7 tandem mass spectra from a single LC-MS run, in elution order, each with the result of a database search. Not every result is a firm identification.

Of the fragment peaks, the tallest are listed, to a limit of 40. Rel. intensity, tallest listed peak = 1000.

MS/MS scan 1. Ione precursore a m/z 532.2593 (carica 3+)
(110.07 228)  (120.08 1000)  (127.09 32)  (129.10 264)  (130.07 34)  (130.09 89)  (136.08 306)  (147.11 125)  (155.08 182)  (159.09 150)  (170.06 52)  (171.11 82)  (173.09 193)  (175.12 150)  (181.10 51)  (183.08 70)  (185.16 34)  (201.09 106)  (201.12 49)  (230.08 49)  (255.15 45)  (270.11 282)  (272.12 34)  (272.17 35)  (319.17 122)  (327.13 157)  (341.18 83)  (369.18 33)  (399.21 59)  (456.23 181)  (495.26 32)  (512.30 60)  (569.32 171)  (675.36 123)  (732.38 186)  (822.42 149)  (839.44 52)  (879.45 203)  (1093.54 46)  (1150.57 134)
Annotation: 175.12 is y1+ +R, 456.23 is y3+ +H(cam)S, 569.32 is y4+ +L, 732.38 is y5+ +Y, 879.45 is y6+ +F, 1093.54 is y8+ +DV, 1150.57 is y9+ +G, 201.09 is b2+ +EA, 183.08 is b2-H2O+, 173.09 is a2+, 127.09 is int PG-CO, 155.08 is int PG, 270.11 is int PGD, 272.12 is int GDV, 369.18 is int PGDV, 110.07 is imm H, 120.08 is imm F, 136.08 is imm Y
Candidates:
#1 EAFPGDVFYLH(cam)SR 30%
#2 EAFPGD(cam)VFYLHSR 25%
The doubt is over which residue is modified.

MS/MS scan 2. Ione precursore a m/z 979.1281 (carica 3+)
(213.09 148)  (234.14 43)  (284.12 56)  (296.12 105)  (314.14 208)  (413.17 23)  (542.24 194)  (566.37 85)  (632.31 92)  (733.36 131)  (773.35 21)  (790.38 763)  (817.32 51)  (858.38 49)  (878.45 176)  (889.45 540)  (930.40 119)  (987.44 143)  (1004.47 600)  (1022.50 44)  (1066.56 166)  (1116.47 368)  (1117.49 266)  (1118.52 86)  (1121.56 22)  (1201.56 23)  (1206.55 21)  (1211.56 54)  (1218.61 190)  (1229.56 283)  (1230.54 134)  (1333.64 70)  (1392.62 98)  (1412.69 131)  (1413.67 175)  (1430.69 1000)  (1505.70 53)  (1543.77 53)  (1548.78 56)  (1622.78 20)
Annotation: 632.31 is y5+, 733.36 is y6+ +T, 790.38 is y7+ +G, 889.45 is y8+ +V, 1004.47 is y9+ +D, 1218.61 is y11+ +TI, 1333.64 is y12+ +D, 1430.69 is y13+ +P, 1543.77 is y14+ +L, 858.38 is b8+, 987.44 is b9+ +E, 1116.47 is b10+ +E, 1229.56 is b11+ +L, 1392.62 is b12+ +Y, 1505.70 is b13+ +L, 773.35 is y7-NH3+, 1412.69 is y13-H2O+, 1413.67 is y13-NH3+, 1211.56 is b11-H2O+, 1201.56 is a11+, 213.09 is int PD, 296.12 is int PDT-H2O, 314.14 is int PDT, 542.24 is int PDTID
Candidates:
#1 (fo)-DALKSGEEEELYLPDTIDVGTSNQQR 35%
#2 DALKS(fo)GEEEELYLPDTIDVGTSNQQR 35%
The doubt is over which residue is modified.

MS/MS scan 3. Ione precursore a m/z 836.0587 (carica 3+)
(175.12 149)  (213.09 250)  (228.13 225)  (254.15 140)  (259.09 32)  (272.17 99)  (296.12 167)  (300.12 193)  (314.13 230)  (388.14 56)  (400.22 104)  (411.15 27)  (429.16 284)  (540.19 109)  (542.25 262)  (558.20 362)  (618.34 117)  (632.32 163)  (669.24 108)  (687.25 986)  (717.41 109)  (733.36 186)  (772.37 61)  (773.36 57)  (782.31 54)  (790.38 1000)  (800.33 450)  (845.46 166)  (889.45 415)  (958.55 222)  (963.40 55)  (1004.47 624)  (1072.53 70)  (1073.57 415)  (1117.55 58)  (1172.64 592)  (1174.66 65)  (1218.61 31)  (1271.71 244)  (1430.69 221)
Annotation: 175.12 is y1+ +R, 632.32 is y5+, 733.36 is y6+ +T, 790.38 is y7+ +G, 889.45 is y8+ +V, 1004.47 is y9+ +D, 1117.55 is y10+ +I, 1218.61 is y11+ +T, 1430.69 is y13+ +PD, 300.12 is b3+ +(+26)-SGE, 429.16 is b4+ +E, 558.20 is b5+ +E, 687.25 is b6+ +E, 800.33 is b7+ +L, 963.40 is b8+ +Y, 772.37 is y7-H2O+, 411.15 is b4-H2O+, 540.19 is b5-H2O+, 669.24 is b6-H2O+, 213.09 is int PD, 259.09 is int EE, 296.12 is int PDT-H2O, 314.13 is int PDT, 388.14 is int EEE, 542.25 is int PDTID
Candidates:
#1 (+26)-SGEEEELYLPDTIDVGTSNQQR 90%
PTMs: an acetaldehyde adduct on the N-terminus; Monoisotopic mass: 2505.1507 Da; Source protein: Ras-related protein RABG3f (RABG3F, Q9LS94)

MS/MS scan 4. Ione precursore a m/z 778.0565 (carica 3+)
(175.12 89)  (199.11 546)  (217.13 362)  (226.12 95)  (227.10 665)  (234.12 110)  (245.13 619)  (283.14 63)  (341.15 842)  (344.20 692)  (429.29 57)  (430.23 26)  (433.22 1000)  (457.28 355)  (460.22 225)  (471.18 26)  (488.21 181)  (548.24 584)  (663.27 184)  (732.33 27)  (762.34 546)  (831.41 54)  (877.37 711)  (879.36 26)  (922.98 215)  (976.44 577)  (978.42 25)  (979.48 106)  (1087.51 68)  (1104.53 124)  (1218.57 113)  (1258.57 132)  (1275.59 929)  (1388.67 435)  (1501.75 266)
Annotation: 175.12 is y1+ +R, 433.22 is y4+ +GNS, 548.24 is y5+ +D, 663.27 is y6+ +D, 762.34 is y7+ +V, 877.37 is y8+ +D, 976.44 is y9+ +V, 1104.53 is y10+ +K, 1218.57 is y11+ +N, 1275.59 is y12+ +G, 1388.67 is y13+ +I, 1501.75 is y14+ +L, 922.98 is y17++ +PFV, 227.10 is b2+ +PE, 341.15 is b3+ +N, 488.21 is b4+ +F, 732.33 is b6+ +PF, 831.41 is b7+ +V, 245.13 is y2-NH3+, 1087.51 is y10-NH3+, 1258.57 is y12-NH3+, 471.18 is b4-NH3+, 199.11 is a2+, 460.22 is a4+, 344.20 is int PFV, 457.28 is int PFVL
Candidates:
#1 PENFPFVLIGNKVDVDDGNSR 99%
PTMs: none; Monoisotopic mass: 2331.1495 Da; Source protein: Ras-related protein RABG3f (RABG3F, Q9LS94); Termini: one end was not made by the enzyme

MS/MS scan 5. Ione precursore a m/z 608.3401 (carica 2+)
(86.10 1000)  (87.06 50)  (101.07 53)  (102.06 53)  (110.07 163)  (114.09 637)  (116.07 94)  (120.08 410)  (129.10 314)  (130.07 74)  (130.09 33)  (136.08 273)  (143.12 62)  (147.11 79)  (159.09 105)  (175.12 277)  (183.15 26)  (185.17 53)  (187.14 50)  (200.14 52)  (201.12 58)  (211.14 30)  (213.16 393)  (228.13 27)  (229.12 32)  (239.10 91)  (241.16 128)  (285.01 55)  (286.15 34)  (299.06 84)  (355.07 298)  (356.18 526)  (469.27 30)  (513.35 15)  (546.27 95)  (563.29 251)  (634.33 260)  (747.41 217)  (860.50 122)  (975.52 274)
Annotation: 175.12 is y1+ +R, 563.29 is y4+ +PYQ, 634.33 is y5+ +A, 747.41 is y6+ +L, 860.50 is y7+ +L, 975.52 is y8+ +D, 241.16 is b2+ +(ac)-VV, 356.18 is b3+ +D, 469.27 is b4+ +L, 286.15 is y2-NH3+, 546.27 is y4-NH3+, 114.09 is a1+, 213.16 is a2+, 201.12 is int DL-CO, 229.12 is int DL, 86.10 is imm L/I, 101.07 is imm Q, 136.08 is imm Y
Candidates:
#1 (ac)-VVDLLAPYQR 85%
PTMs: acetylation on the N-terminus; Monoisotopic mass: 1214.6659 Da

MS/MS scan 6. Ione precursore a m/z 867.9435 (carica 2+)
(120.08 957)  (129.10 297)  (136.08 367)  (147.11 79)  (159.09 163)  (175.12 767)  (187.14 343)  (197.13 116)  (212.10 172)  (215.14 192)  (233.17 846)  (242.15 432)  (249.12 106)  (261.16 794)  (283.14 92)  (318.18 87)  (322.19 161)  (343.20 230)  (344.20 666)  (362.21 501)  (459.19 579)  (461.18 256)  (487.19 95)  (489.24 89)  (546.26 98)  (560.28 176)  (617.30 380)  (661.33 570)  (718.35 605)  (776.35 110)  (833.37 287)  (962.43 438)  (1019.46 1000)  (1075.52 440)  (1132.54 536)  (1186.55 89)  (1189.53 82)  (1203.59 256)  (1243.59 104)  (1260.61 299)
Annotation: 175.12 is y1+ +R, 489.24 is y3+ +QE(cam), 546.26 is y4+ +G, 617.30 is y5+ +A, 718.35 is y6+ +T, 833.37 is y7+ +D, 1019.46 is y8+ +W, 1132.54 is y9+ +I, 1260.61 is y10+ +Q, 261.16 is b2+ +IF, 362.21 is b3+ +T, 344.20 is b3-H2O+, 233.17 is a2+, 187.14 is int TL-CO, 197.13 is int TL-H2O, 215.14 is int TL, 242.15 is int LQ, 249.12 is int FT, 343.20 is int TLQ, 120.08 is imm F, 159.09 is imm W
Candidates:
#1 IFTLQIWDTAGQE(cam)R 35%
#2 LFTLQIWDTAGQE(cam)R 35%
#3 IFTLQIWD(cam)TAGQER 5%

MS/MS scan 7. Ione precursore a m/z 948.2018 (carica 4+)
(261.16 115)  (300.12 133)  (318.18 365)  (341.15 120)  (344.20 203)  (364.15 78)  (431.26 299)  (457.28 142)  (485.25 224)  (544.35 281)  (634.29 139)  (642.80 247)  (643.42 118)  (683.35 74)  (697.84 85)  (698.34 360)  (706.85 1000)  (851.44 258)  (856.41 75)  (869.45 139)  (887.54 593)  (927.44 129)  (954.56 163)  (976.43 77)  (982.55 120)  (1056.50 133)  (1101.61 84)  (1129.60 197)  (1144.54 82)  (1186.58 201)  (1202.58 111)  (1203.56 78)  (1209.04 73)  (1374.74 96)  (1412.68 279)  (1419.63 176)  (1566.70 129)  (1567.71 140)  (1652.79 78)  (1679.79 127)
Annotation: 261.16 is y2+ +NK, 318.18 is y3+ +G, 431.26 is y4+ +I, 544.35 is y5+ +L, 643.42 is y6+ +V, 887.54 is y8+ +PF, 1412.68 is y12+, 706.85 is y12++, 856.41 is y15++ +PSD, 364.15 is b3+ +SFE, 1419.63 is b11+, 1566.70 is b12+ +F, 1679.79 is b13+ +L, 697.84 is y12-H2O++, 698.34 is y12-NH3++, 300.12 is int PSD, 344.20 is int PFV, 457.28 is int PFVL, 1567.71 is b12+ isotope
Candidates:
#1 SFENLNNWREEFLIQASPSDPENFPFVLIGNK with a calcium ion in place of two protons (+37.947 Da); the site is not settled 40%

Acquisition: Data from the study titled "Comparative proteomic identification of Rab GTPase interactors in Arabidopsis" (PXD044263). This sample is of Arabidopsis thaliana origin. Liquid-grown seedling roots treated with NAA; DTSSP crosslinking, microsome solubilisation in CHAPS, anti-GFP magnetic bead co-IP; short SDS-PAGE, in-gel trypsin digestion; C18 nanoLC 60 min gradient, Q Exactive HF, top-12 HCD. Proteolysis was carried out with trypsin.